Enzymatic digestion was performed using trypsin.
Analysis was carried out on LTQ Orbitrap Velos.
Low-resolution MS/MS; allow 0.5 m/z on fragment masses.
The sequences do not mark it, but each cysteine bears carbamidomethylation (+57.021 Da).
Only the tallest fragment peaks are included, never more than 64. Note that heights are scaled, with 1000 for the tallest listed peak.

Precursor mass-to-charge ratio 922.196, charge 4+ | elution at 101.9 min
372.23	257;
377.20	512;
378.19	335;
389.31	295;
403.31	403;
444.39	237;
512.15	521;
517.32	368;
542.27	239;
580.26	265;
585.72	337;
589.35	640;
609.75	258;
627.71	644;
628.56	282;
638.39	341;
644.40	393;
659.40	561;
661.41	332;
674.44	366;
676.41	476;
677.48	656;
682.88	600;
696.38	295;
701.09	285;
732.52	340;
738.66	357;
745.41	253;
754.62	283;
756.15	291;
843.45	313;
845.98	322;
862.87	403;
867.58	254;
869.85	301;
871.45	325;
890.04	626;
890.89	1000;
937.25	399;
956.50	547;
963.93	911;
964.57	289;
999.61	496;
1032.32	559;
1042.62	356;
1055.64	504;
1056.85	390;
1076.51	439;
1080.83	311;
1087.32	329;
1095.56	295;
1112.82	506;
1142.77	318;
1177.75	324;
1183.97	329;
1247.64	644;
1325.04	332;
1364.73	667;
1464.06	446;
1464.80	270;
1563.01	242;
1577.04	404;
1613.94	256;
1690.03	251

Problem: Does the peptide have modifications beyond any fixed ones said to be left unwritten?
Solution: No, nothing to report.

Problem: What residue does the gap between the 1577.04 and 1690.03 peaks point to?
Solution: The gap is 112.99, which matches leucine or isoleucine (L/I), residue mass 113.08.

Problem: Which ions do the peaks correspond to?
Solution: 512.15 y4; 871.45 y7; 580.26 y9^2; 701.09 y11^2; 963.93 y15^2; 1055.64 y17^2; 377.20 b3; 676.41 b6; 1364.73 b12; 1577.04 b14; 1690.03 b15

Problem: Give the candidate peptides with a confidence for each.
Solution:
1) FNDLGEENFQGLVLIAFSQYLQQCPFDEHVK [confident]

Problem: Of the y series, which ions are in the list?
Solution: y4, y7, y9, y11, y15 and y17.

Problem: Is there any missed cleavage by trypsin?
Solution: None.

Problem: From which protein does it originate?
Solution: Albumin (ALB, P14639), residues 35 to 65 (other genes whose proteins hold it: 1).